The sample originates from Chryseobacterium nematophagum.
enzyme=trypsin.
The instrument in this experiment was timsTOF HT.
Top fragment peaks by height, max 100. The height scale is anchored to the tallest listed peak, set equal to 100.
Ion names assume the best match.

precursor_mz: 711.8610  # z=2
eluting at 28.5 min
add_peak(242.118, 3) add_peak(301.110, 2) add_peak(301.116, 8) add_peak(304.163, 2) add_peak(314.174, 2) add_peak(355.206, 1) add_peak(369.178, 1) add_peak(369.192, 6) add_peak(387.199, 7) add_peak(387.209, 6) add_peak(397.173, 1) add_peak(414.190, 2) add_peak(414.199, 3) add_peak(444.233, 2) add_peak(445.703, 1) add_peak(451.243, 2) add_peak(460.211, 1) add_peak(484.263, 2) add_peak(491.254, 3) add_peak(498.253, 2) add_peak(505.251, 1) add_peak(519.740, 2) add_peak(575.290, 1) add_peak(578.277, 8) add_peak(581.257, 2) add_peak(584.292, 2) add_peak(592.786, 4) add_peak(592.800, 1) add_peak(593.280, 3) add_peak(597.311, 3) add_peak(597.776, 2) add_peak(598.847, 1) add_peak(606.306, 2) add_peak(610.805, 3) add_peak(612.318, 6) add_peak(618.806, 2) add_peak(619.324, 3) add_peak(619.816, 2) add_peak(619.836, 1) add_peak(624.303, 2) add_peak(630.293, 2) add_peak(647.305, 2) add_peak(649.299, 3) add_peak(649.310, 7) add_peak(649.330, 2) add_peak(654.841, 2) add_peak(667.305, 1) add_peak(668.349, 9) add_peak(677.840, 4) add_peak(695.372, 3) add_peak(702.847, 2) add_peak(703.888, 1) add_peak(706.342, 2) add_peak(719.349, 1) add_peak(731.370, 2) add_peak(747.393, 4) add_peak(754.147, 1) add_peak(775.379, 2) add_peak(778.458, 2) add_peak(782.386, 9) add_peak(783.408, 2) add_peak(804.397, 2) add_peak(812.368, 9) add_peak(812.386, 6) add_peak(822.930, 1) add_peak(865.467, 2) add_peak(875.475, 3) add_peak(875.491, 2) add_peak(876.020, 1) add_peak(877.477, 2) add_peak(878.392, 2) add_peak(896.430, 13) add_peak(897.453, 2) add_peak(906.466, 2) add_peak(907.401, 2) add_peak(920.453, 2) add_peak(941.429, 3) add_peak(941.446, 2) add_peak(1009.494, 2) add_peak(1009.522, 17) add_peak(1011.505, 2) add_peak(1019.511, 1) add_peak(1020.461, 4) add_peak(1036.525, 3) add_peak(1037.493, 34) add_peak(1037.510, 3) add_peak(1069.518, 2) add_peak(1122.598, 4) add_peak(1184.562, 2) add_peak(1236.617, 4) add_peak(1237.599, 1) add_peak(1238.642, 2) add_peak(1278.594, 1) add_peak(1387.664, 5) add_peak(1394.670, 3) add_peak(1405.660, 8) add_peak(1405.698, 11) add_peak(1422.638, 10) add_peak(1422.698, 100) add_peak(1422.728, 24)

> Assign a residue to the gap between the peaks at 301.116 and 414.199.
The residue matching the gap of 113.083 is leucine or isoleucine (L/I), residue mass 113.084.

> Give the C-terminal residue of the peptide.
R (arginine).

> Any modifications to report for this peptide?
Nope.

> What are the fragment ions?
301.116 b3 | 397.173 b4-NH3 | 414.199 b4 | 597.311 y5 | 610.805 y11-NH3++ | 619.324 y11++ | 624.303 b6-NH3 | 654.841 y12++ | 668.349 y6 | 702.847 precursor-H2O++ | 782.386 y7 | 896.430 y8 | 1009.522 y9 | 1122.598 y10

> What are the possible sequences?
#1 NADIINNAVDAHR (secure)

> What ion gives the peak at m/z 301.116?
The ion observed at m/z 301.116 is b3. It represents the first 3 residues (NAD), charge 1+.

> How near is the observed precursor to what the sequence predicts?
Against the calculated m/z of 711.8578, the error is +4.4 ppm.

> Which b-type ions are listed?
b3 and b4.

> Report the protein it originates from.
S-adenosylmethionine:tRNA ribosyltransferase-isomerase (queA, A0A3M7LDS9), residues 243 to 255.